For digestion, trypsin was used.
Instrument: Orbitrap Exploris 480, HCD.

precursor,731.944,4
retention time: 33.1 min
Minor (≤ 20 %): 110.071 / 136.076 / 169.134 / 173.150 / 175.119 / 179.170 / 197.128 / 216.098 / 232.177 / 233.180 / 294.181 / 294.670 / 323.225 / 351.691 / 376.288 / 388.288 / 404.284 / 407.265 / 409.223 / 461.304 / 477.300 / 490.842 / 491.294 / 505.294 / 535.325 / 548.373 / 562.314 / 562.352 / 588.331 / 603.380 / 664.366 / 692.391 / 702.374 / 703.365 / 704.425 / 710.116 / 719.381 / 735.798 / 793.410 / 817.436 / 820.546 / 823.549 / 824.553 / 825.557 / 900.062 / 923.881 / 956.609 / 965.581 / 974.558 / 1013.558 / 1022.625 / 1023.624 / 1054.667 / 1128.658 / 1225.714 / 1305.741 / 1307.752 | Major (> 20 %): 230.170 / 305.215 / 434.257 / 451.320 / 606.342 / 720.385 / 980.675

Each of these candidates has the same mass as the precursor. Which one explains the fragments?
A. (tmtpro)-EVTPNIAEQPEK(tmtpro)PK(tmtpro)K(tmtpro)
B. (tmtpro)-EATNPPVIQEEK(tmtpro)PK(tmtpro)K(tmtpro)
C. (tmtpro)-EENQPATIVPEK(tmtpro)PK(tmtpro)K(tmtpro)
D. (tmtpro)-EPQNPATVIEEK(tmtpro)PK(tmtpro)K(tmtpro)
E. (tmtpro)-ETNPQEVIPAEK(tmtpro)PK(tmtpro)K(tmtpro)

Chosen: B ((tmtpro)-EATNPPVIQEEK(tmtpro)PK(tmtpro)K(tmtpro)).

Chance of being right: 99%
Annotation: int PV-CO (169.134); int PV (197.128); int TN (216.098); int PPV (294.181); cleaved tag (305.215); int PPVI (407.265); b(1) (434.257); y(1) (451.320); a(2) (477.300); y(3) 2+ (490.842); b(2) (505.294); int PPVIQ (535.325); int EK(tmtpro) (562.352); b(3)-H2O (588.331); b(3) (606.342); int PPVIQE (664.366); a(4) (692.391); b(4)-H2O (702.374); b(4) (720.385); y(11) 3+ (735.798); b(5) (817.436); y(7) 2+ (900.062); y(8) 2+ (956.609); y(3) (980.675); b(7) (1013.558); y(10) 2+ (1054.667)